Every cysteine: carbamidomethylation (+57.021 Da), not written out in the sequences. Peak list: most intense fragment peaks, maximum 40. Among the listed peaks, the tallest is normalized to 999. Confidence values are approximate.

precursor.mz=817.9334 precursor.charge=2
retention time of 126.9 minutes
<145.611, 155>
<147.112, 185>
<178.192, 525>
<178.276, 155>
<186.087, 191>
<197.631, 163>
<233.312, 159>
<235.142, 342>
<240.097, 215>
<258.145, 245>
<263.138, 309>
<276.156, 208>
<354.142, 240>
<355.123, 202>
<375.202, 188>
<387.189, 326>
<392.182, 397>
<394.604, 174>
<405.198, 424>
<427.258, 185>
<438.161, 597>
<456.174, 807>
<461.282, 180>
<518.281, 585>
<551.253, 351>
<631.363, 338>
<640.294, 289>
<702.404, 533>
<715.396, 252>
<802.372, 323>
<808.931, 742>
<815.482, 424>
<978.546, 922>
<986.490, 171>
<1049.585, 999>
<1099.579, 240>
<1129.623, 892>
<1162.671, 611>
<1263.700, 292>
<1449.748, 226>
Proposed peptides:
#1 QGADTLAYIALLEEK, 99%
Elemental formula: C73H119N17O25
Theoretical neutral mass: 1633.8563 Da
Mass error: -2.5 ppm
Intensity explained: 66%
Backbone bonds with an ion: 12 of 14
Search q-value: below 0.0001
Stretches of unproven order: Q1-G2, A3-D4
Labelled peaks: 147.11 = y1 | 186.09 = b2 | 240.10 = b3-NH3 | 258.15 = y2-H2O | 276.16 = y2 | 354.14 = b4-H2O | 355.12 = b4-NH3 | 387.19 = y3-H2O | 405.20 = y3 | 427.26 = internal ALLE | 456.17 = b5-NH3 | 518.28 = y4 | 631.36 = y5 | 640.29 = b7-NH3 | 702.40 = y6 | 802.37 = b8-H2O | 808.93 = p-H2O 2+ | 815.48 = y7 | 978.55 = y8 | 986.49 = b10-H2O | 1049.59 = y9 | 1099.58 = b11-H2O | 1162.67 = y10 | 1263.70 = y11

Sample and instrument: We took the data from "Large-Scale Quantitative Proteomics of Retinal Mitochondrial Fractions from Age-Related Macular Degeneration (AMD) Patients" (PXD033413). This one is from Homo sapiens. Sample conditions: material: retinal pigment epithelium, organelle-enriched fraction; clinical group: no AMD (Minnesota Grading System stage 1). Peptides were generated by digestion with trypsin. MS used: Orbitrap Fusion Lumos.